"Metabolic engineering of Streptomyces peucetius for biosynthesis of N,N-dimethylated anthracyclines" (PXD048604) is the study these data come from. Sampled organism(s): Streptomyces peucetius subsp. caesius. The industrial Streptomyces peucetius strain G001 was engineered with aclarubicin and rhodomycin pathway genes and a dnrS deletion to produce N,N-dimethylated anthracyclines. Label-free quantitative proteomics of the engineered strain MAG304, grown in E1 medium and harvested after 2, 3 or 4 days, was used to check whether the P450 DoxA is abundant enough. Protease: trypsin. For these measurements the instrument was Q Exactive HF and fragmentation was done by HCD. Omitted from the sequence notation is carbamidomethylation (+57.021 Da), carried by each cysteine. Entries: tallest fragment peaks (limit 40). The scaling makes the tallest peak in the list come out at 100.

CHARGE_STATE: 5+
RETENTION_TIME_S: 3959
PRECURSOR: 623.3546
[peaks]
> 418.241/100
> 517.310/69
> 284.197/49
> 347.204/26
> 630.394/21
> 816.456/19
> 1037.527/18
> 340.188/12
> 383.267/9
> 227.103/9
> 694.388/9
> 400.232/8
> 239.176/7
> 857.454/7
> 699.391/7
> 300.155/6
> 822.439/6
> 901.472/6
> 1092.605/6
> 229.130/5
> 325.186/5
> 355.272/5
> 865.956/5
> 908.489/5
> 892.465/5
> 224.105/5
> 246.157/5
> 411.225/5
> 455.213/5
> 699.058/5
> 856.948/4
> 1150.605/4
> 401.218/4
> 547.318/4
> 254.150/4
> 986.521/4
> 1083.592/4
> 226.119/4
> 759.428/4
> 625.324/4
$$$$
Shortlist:
1. GLIVPNIKDAHDKTLPELASALGELVATAR	90%
Mods: none | Error: +2.4 ppm | Bonds covered: 9 of 29 | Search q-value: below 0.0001 | Observed mass: 3111.737 Da | Residues the ladder does not order: G1-I3, P5-A21, G23-E24, A29-R30
Matched peaks:
y4	418.241
y5	517.310
b3	284.197
y3	347.204
y6	630.394
y8	816.456
int(LPE)	340.188
b4	383.267
int(PE)	227.103
y4-H2O	400.232
int(LGE)	300.155
b21^2+	1092.605
y2-NH3	229.130
int(PNI)	325.186
a4	355.272
y2	246.157
int(PELA)	411.225
y4-NH3	401.218
b21-H2O^2+	1083.592